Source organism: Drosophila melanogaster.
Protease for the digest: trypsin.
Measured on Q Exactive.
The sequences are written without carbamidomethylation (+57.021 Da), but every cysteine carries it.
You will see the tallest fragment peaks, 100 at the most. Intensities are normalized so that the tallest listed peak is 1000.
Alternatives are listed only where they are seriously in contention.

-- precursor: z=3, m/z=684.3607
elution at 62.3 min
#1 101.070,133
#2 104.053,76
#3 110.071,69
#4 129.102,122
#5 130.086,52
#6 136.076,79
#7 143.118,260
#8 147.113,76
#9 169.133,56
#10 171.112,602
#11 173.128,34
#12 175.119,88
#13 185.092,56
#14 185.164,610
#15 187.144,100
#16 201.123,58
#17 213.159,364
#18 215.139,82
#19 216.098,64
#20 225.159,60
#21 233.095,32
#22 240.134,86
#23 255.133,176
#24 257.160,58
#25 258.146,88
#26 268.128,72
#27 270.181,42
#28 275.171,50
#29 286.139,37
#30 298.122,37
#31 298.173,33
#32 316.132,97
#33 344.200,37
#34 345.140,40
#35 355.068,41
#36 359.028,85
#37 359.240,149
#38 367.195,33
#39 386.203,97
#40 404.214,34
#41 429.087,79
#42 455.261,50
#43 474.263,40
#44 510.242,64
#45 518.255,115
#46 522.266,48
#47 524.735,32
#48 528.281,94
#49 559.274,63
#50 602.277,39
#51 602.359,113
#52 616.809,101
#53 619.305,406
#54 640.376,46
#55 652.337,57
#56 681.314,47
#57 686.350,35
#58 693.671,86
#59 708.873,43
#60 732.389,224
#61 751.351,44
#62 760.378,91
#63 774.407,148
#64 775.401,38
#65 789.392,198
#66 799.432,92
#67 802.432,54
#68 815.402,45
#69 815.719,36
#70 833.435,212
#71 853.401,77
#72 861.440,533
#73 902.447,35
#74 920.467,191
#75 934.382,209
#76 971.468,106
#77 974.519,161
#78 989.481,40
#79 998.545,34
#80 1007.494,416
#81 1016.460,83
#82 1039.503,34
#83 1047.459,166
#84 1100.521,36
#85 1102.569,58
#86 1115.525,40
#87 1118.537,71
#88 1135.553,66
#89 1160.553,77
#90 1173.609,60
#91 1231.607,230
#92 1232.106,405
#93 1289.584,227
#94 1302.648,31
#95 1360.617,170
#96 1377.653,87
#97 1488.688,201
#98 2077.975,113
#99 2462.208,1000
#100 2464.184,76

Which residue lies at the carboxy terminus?
Lysine, i.e. K.

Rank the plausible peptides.
LVMTTIGTVQSSTLTNEQK
P(correct): 99%

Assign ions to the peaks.
147.11 -> y1; 275.17 -> y2; 404.21 -> y3; 518.26 -> y4; 619.31 -> y5; 732.39 -> y6; 833.44 -> y7; 920.47 -> y8; 1007.49 -> y9; 1135.55 -> y10; 213.16 -> b2; 344.20 -> b3; 129.10 -> y1-H2O; 130.09 -> y1-NH3; 257.16 -> y2-H2O; 258.15 -> y2-NH3; 386.20 -> y3-H2O; 602.28 -> y5-NH3; 989.48 -> y9-H2O; 1118.54 -> y10-NH3; 559.27 -> y10-H2O++; 528.28 -> b5-H2O; 799.43 -> b8-H2O; 1302.65 -> b13-NH3; 185.16 -> a2; 345.14 -> internal-TNE; 101.07 -> imm Q; 104.05 -> imm M
Likely also present: VAVPSTVHCDHLIEAQISGDKDLAR [z=4] - 171.11 -> b2; 175.12 -> y1; 270.18 -> b3; 359.24 -> y3; 474.26 -> y4; 602.36 -> y5; 774.41 -> y7; 861.44 -> y8; 974.52 -> y9; 2462.21 -> y22